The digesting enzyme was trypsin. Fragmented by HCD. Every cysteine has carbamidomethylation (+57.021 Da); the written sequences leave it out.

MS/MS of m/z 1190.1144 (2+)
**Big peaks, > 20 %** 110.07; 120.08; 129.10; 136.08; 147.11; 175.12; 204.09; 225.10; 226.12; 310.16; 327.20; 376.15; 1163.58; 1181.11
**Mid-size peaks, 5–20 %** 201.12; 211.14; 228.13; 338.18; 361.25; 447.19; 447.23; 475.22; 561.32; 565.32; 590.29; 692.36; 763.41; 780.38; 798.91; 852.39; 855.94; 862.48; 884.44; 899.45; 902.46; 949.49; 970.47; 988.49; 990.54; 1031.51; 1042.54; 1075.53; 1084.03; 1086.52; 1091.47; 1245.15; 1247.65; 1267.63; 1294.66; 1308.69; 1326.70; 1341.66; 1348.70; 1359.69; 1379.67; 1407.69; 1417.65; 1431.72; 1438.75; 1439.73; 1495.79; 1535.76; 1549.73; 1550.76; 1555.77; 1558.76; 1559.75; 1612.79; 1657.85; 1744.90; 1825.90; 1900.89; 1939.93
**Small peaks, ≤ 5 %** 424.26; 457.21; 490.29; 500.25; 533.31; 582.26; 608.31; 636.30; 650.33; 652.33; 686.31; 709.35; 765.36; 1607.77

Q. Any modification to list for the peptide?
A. No, none to report.

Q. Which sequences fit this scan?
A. VINLNDNTFTEKGAVAMAETLK [0.99]

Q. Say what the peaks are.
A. 120.08: imm. F, 129.10: y(1)-H2O, 147.11: y(1), 228.13: int(GAV), 327.20: b(3), 361.25: y(3), 457.21: int(NLND), 490.29: y(4), 561.32: y(5), 652.33: b(6)-NH3, 692.36: y(6), 763.41: y(7), 798.91: y(15)++, 855.94: y(16)++, 862.48: y(8), 884.44: b(8), 970.47: y(18)++, 990.54: y(10), 1031.51: b(9), 1075.53: y(20)-NH3++, 1084.03: y(20)++, 1181.11: parent-H2O++, 1247.65: y(12), 1348.70: y(13), 1495.79: y(14), 1825.90: y(17), 1939.93: y(18)

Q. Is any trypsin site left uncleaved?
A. Yes: after K12 (1 in all).

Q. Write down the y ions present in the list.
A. y1, y3, y4, y5, y6, y7, y8, y10, y12, y13, y14, y15, y16, y17, y18 and y20.

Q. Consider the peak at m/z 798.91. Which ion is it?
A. m/z 798.91: y(15)++, the last 15 residues (TFTEKGAVAMAETLK), charge 2+.